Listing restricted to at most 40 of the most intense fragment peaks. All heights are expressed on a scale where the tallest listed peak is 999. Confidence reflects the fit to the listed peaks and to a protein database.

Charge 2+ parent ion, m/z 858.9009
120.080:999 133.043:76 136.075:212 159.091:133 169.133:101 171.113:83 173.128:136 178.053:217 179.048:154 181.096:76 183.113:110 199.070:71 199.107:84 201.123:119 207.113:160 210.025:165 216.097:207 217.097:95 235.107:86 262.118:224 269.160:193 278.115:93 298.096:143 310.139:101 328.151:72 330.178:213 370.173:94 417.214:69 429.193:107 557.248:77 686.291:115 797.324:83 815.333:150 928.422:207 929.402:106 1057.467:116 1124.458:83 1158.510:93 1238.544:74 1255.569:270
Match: LSFNPTQ[Deamidated]LEEQC[Carbamidomethyl]HI, 0.95
Modifications: deamidation on Q7 and carbamidomethylation on C12
Elemental formula: C74H113N19O26S
Error: +2.8 ppm
Bond coverage: 10 of 13
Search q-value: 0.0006
Protein: Beta-lactoglobulin (LGB, P02754)
Protein's organism: Bos taurus
Marked peaks: 120.08 imm. F, 133.04 imm. C(cam), 171.11 internal PT-CO, 173.13 a2, 181.10 internal PT-H2O, 183.11 b2-H2O, 199.11 internal PT, 201.12 b2, 207.11 internal SF-CO, 217.10 internal SF-H2O, 235.11 internal SF, 262.12 internal FN, 269.16 y2, 298.10 internal C[Carbamidomethyl]H, 310.14 internal PTQ[Deamidated]-H2O, 328.15 internal PTQ[Deamidated], 330.18 b3-H2O, 429.19 y3, 557.25 y4, 686.29 y5, 797.32 y6-H2O, 815.33 y6, 928.42 y7, 1057.47 y8, 1158.51 y9, 1238.54 y10-NH3, 1255.57 y10

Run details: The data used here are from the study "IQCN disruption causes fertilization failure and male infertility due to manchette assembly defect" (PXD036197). Sampled organism(s): Mus musculus. The sample: strain: C57BL/6J; material: testis; time: 8 weeks of age; extract: calmodulin immunoprecipitation eluate. Protease: trypsin. These spectra were measured on Q Exactive HF. Fragments with a clear isotope pattern were recalculated as singly charged ions.